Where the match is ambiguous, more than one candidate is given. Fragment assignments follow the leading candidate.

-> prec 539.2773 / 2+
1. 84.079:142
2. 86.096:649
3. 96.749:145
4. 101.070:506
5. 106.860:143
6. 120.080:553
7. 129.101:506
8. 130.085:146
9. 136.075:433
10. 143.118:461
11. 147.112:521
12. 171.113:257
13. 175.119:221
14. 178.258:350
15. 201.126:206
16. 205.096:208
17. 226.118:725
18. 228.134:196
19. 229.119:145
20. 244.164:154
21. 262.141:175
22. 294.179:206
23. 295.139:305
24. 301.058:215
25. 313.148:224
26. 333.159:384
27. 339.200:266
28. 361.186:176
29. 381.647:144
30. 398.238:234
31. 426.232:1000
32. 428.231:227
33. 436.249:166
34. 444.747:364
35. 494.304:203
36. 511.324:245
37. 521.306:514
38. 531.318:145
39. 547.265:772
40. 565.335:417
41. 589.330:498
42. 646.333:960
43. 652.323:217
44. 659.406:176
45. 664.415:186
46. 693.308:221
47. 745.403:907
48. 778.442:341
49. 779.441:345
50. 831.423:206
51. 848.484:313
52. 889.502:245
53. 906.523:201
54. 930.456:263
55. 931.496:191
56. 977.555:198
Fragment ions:
- y1 +R, 175.119
- y3 +GE, 361.186
- y4 +W, 547.265
- y5 +V, 646.333
- y6 +V, 745.403
- b2 +FG, 205.096
- b3 +Q, 333.159
- y7-H2O^2, 428.231
- immonium Q, 101.070
- immonium F, 120.080
Putative IDs:
#1 FGQVVWGER, very strong
Modifications: none
Formula: C50H72N14O13

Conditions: Sample details: organism: Saccharomyces cerevisiae. Digestion of the proteins employed trypsin. Acquired with HCD fragmentation.